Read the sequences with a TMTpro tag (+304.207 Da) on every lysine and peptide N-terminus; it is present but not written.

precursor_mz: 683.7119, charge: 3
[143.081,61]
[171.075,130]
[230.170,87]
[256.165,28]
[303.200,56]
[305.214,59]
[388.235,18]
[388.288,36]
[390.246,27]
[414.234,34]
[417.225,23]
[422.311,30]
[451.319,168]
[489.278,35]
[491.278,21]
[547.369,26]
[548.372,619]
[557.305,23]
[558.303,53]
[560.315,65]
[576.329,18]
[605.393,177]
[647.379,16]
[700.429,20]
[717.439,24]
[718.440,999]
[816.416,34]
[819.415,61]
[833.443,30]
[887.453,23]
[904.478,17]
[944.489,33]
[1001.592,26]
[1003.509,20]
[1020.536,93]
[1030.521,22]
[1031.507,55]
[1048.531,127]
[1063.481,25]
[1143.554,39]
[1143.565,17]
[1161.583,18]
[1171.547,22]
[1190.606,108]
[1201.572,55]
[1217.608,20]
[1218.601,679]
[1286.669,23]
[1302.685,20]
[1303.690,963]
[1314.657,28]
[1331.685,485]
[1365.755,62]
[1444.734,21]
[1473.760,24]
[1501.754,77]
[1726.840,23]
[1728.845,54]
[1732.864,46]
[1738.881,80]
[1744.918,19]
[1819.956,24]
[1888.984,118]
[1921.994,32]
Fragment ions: 451.319 (y1) | 548.372 (y2) | 605.393 (y3) | 303.200 (y3(2+)) | 718.440 (y4) | 1001.592 (y7) | 491.278 (b2) | 647.379 (b3) | 833.443 (b5) | 417.225 (b5(2+)) | 904.478 (b6) | 1048.531 (b8) | 1161.583 (b9) | 1218.601 (b10) | 1331.685 (b11) | 1444.734 (b12) | 1501.754 (b13) | 700.429 (y4-H2O) | 816.416 (b5-NH3) | 887.453 (b6-NH3) | 1030.521 (b8-H2O) | 1031.507 (b8-NH3) | 1143.565 (b9-H2O) | 1201.572 (b10-NH3) | 1314.657 (b11-NH3) | 1020.536 (a8) | 1190.606 (a10) | 1303.690 (a11) | 1473.760 (a13) | 143.081 (internal P(ox)G-CO) | 171.075 (internal P(ox)G) | 305.214 (whole tag)
Candidate peptides:
* GERGEAGSP(ox)GIP(ox)GPK (very likely, 90%)
Formula: C75[13C]14H147N21[15N]4O29
Precursor error: -0.4 ppm
Explained intensity: 81%
Bonds covered: 11 of 14
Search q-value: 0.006
Protein match: Collagen alpha-1(III) chain (Col3a1, P08121)
Position in protein: 446-460
Measured neutral mass: 2048.114 Da

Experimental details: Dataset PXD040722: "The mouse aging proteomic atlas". This one is from Mus musculus. The sample: strain: C57BL/6J; genotype: wild type; mixed in run: ages 6, 15, 24 and 30 months. Proteolysis was carried out with trypsin. Which instrument? Orbitrap Fusion Lumos.